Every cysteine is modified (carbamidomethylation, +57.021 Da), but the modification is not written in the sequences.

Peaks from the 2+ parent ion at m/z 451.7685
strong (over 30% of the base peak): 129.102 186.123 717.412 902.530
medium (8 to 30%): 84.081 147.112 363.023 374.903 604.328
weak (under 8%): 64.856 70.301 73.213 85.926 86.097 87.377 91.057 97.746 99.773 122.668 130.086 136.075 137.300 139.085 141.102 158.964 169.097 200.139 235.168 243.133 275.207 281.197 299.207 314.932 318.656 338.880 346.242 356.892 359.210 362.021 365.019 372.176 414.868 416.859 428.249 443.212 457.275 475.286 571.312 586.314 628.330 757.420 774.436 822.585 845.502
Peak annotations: 147.112 y1 +K | 275.207 y2 +K | 346.242 y3 +A | 475.286 y4 +E | 604.328 y5 +E | 717.412 y6 +I | 359.210 y6^2+ | 845.502 y7 +K | 186.123 b2 +GK | 299.207 b3 +I | 428.249 b4 +E | 628.330 b6 +EA | 129.102 y1-H2O | 130.086 y1-NH3 | 457.275 y4-H2O | 586.314 y5-H2O | 169.097 b2-NH3 | 281.197 b3-H2O | 902.530 parent | 200.139 internal-AK | 243.133 internal-IE | 372.176 internal-IEE | 443.212 internal-IEEA | 84.081 imm. K-NH3 | 86.097 imm. L/I
Match: GKIEEAKK
Estimated probability: 99%
Runners-up: none
Chemical formula: C39H71N11O13
Mass error: -0.9 ppm
From protein: Tetratricopeptide repeat-containing protein (SAMN05444388_105333, A0A1M5PDG3)
Residues whose order the peaks leave open: none

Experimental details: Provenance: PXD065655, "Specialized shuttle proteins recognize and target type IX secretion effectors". Material from Flavobacterium johnsoniae was analysed. Sample conditions: strain: CJ1827 (streptomycin-resistant derivative of ATCC 17061); material: cell lysate; medium: Casitone Yeast Extract (CYE); extract: anti-GFP co-immunoprecipitation after DSSO cross-linking. Protease: trypsin. Tandem mass spectra were obtained on Q Exactive Plus. Charge deconvolution was applied to those fragments whose charge was readable.